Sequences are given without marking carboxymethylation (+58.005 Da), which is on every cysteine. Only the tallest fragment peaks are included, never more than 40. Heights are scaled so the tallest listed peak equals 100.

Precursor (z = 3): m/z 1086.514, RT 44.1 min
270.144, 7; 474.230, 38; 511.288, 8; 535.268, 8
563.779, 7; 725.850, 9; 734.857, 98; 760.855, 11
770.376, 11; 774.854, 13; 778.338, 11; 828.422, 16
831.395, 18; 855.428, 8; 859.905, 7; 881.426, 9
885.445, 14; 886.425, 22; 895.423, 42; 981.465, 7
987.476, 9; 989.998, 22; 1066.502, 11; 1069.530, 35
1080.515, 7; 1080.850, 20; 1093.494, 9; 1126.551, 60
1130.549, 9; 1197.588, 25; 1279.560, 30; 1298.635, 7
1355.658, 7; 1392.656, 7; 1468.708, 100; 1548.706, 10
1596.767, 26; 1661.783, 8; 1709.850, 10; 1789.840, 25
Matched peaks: b9++ 535.27, b10++ 563.78, y21++ 1066.50, b9 1069.53, parent-H2O+++ 1080.52, parent-NH3+++ 1080.85, b10 1126.55, y27++ 1392.66, b29-H2O++ 1468.71
Likeliest peptide: MVDKMFGFLGTSGGLPGQEGQAPSGFEDLER (about even, 60%); or none of these (about even, 40%)

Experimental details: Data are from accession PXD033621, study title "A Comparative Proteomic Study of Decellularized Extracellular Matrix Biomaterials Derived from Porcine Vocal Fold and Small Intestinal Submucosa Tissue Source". The biological source of the sample is Sus scrofa. The sample: material: vocal fold; treatment: native (not decellularized). Cleaved with trypsin. Instrument used: Orbitrap Fusion.